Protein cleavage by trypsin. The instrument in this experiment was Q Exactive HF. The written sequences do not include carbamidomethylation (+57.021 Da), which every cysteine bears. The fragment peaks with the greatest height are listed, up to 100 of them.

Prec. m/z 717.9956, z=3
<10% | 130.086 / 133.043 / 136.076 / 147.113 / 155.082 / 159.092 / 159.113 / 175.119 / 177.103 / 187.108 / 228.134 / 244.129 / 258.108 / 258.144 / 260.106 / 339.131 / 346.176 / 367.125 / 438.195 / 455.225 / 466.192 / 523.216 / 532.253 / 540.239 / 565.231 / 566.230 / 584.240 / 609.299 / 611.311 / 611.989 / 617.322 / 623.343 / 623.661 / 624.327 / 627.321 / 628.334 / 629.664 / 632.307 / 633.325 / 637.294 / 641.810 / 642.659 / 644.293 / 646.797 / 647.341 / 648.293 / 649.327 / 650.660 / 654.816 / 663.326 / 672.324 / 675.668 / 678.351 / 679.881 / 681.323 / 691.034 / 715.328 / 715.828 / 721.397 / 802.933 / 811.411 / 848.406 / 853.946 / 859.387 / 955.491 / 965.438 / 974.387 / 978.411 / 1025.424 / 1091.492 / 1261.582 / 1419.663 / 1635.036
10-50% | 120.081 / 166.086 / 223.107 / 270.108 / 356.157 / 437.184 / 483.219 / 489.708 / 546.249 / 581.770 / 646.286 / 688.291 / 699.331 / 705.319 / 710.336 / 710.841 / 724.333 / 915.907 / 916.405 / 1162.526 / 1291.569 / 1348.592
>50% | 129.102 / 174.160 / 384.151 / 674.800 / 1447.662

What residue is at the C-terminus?
Phenylalanine (F).

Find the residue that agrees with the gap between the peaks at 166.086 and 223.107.
Between the peaks lies a gap of 57.021, matching glycine (G), for which the residue mass is 57.021.

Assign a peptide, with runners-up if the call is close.
SVEMHHEQLAEGVPGDNVGF (high)

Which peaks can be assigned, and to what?
immonium F 120.081
int(PG) 155.082
a2+ 159.113
y1+ 166.086
b2+ 187.108
y2+ 223.107
int(EQ) 258.108
int(PGD) 270.108
int(PGDN) 384.151
int(PGDNV) 483.219
b8++ 489.708
int(PGDNVG) 540.239
b9++ 546.249
b10++ 581.770
b11++ 646.286
b12++ 674.800
y7-NH3+ 688.291
y7+ 705.319
b13-H2O++ 715.328
b13-NH3++ 715.828
b13++ 724.333
b17++ 915.907
b17++ M+1 916.405
b18++ 965.438
b8+ 978.411
b9+ 1091.492
b10+ 1162.526
b11+ 1291.569
b12+ 1348.592
a13+ 1419.663
b13+ 1447.662

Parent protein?
Elongation factor 1-alpha 1 (TEF1, P0CY35), residues 289 to 308.

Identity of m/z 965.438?
The peak at m/z 965.438 is assigned to b18++, which represents the first 18 residues (SVEMHHEQLAEGVPGDNV), charge 2+.